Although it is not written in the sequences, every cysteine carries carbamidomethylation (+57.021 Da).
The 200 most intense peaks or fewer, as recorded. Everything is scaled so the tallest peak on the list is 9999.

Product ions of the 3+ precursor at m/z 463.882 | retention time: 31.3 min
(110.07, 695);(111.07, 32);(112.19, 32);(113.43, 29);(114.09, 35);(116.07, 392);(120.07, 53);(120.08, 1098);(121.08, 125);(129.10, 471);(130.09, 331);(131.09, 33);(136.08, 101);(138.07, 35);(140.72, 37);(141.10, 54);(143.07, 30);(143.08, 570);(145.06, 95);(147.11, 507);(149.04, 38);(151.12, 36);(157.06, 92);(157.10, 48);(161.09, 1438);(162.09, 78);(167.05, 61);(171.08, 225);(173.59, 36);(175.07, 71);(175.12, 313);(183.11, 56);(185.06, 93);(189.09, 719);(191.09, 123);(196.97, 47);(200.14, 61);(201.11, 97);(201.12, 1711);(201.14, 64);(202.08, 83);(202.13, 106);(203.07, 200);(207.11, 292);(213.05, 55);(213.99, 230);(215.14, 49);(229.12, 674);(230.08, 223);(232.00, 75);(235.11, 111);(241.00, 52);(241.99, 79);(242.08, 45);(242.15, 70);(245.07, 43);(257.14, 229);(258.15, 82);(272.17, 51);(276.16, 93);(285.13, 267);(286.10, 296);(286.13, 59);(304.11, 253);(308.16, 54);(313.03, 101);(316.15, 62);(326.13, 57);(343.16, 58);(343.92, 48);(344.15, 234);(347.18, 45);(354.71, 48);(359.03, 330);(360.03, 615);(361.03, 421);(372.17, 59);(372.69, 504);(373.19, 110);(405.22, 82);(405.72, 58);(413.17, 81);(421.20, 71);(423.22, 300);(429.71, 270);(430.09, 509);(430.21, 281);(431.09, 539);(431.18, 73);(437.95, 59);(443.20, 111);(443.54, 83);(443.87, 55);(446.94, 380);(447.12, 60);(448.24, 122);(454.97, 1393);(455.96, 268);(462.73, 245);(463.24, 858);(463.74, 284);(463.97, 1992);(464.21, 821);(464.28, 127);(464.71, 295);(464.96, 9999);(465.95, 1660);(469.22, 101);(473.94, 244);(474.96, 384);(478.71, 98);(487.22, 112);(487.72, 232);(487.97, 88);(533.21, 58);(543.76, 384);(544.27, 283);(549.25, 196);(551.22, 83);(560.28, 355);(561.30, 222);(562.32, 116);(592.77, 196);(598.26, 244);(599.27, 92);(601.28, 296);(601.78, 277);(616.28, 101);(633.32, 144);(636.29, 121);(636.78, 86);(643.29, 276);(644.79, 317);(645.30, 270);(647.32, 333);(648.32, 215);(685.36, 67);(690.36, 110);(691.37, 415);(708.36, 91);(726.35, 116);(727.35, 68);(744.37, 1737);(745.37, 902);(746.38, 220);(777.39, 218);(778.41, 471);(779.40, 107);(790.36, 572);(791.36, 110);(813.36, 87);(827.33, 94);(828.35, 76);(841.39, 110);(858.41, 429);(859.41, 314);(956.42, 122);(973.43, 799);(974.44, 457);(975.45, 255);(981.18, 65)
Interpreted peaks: y1 +K 147.11; y2 +E 276.16; y3 +F 423.22; y4 +H 560.28; y5 +S 647.32; y6 +P 744.37; y6^2+ 372.69; y7 +N 858.41; y7^2+ 429.71; y8 +D 973.43; y8^2+ 487.22; y9^2+ +I 543.76; y10^2+ +D 601.28; y11^2+ +S 644.79; b2 +TS 189.09; b3 +D 304.11; y1-H2O 129.10; y1-NH3 130.09; y2-H2O 258.15; y3-H2O 405.22; y6-H2O 726.35; y7-NH3 841.39; y7-NH3^2+ 421.20; y8-NH3 956.42; y8-NH3^2+ 478.71; y10-NH3^2+ 592.77; y11-NH3^2+ 636.29; b2-H2O 171.08; b3-H2O 286.10; a2 161.09; int SDI 316.15; int IDN 343.16; int DID 344.15; int SHF 372.17; int SDID 431.18; int PSHF 469.22; int PSHFE 598.26; immonium H 110.07; immonium F 120.08; immonium H 13C 111.07; immonium F 13C 121.08; y1-NH3 13C 131.09; y6^2+ 13C 373.19; y7^2+ 13C 430.21; y9^2+ 13C 544.27; y10^2+ 13C 601.78; y11^2+ 13C 645.30; y5 13C 648.32; y6-H2O 13C 727.35; y6 13C 745.37; y6 13C2 746.38; y7 13C 859.41; y8 13C 974.44; y8 13C2 975.45
Top hit: TSDIDNPSHFEK (0.99)
Chemical formula: C59H88N16O23
Intensity explained: 34%
Species: Homo sapiens

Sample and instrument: Sample species: Homo sapiens. Enzymatic digestion was performed using trypsin. Peptide fragmentation: HCD.